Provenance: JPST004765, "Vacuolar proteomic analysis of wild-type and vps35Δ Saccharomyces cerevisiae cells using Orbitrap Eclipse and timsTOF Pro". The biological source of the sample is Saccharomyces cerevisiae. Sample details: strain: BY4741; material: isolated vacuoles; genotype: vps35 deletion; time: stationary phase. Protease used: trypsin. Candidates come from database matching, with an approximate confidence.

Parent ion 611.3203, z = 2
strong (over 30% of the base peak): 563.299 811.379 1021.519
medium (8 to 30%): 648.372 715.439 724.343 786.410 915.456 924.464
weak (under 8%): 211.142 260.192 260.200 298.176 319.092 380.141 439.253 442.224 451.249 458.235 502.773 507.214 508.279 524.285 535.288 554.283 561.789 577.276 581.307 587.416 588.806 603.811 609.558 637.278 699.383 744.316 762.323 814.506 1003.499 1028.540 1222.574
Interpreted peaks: 211.14: int(PL), 260.20: y2, 298.18: b3, 561.79: y10++, 577.28: y5, 724.34: y6, 811.38: y7, 924.46: y8, 1003.50: y9-H2O, 1021.52: y9
Best match: VTPLSFSDDLK
Confidence: 0.99
Mods: none | Monoisotopic mass: 1220.6289 Da | Intensity explained: 54% | Bonds covered: 7 of 10 | Protein: Regulator of Ty1 transposition protein 107 (RTT107, P38850) | Residues: 298-308 | Organism: Saccharomyces cerevisiae | Neutral mass: 1220.626 Da | Stretches of unproven order: S7-D9, L10-K11